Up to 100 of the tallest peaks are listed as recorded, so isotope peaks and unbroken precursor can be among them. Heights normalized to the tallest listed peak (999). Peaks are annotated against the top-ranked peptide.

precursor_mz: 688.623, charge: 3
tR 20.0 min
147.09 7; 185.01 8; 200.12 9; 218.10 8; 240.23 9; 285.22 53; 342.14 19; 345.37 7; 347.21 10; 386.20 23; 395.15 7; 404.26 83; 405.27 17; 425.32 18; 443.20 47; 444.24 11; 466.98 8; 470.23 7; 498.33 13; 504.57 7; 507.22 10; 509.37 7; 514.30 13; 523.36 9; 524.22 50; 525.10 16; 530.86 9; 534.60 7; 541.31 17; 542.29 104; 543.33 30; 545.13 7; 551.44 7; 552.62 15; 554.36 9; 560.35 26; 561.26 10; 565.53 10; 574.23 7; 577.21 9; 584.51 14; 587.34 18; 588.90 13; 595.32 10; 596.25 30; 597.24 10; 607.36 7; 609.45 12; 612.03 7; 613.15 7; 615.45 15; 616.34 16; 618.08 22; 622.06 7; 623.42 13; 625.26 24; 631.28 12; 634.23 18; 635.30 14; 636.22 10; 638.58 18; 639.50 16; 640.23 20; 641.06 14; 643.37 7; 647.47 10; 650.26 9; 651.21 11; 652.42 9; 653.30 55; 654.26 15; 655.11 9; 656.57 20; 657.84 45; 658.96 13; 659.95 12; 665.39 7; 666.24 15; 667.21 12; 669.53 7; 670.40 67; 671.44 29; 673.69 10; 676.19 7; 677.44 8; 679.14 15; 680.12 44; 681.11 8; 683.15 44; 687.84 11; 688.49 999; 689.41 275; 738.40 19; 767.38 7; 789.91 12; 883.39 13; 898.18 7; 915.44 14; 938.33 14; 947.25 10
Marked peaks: none made
Assignment: no reliable match
Measured neutral mass: 2062.847 Da

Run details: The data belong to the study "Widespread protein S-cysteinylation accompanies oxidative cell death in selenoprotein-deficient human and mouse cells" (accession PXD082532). Organisms in this study: Homo sapiens and Mus musculus. The sample: extract: in-gel tryptic digest. For digestion, trypsin was used. Instrument used: Orbitrap Fusion Lumos. Fragmentation used: HCD. Fragment tolerance: 0.5 m/z.